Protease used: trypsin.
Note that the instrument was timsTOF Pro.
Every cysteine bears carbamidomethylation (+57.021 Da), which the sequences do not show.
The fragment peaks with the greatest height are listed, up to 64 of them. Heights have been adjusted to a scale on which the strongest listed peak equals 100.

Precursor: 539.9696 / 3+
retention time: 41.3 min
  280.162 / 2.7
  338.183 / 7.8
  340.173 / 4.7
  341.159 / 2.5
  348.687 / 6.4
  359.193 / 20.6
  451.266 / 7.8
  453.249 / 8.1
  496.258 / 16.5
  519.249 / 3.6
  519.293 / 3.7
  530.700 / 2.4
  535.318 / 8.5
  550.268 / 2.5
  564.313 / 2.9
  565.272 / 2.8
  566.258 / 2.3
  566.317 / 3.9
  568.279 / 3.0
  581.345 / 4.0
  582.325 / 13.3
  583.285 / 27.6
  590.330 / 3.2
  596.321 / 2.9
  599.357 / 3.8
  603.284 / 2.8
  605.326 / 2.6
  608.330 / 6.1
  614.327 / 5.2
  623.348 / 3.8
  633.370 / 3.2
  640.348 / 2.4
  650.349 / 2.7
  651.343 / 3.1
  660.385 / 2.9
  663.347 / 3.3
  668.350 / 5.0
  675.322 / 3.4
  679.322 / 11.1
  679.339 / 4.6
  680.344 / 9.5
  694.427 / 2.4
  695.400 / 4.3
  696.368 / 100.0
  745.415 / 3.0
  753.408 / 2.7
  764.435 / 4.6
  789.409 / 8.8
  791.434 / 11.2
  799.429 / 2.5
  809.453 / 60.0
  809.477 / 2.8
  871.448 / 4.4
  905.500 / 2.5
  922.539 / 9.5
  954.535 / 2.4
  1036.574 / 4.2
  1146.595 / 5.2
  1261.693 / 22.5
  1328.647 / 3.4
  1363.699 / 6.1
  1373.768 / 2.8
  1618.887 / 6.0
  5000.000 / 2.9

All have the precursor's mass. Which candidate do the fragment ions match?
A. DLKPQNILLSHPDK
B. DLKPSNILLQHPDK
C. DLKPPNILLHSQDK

A; DLKPQNILLSHPDK. Matched b and y ions per candidate: 11 for A, 4 for B and 2 for C.

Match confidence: 99%
Ion assignments: 338.18 [int LSH]; 340.17 [b6-NH3 2+]; 348.69 [b6 2+]; 359.19 [y3]; 451.27 [int LLSH]; 453.25 [int PQNI]; 496.26 [y4]; 564.31 [b5-H2O]; 565.27 [y5-H2O]; 566.26 [y5-NH3]; 582.33 [b5]; 583.29 [y5]; 679.34 [b6-NH3]; 695.40 [y12 2+]; 696.37 [b6]; 791.43 [b7-H2O]; 809.45 [b7]; 905.50 [b8-NH3]; 922.54 [b8]; 1036.57 [y9]; 1261.69 [y11]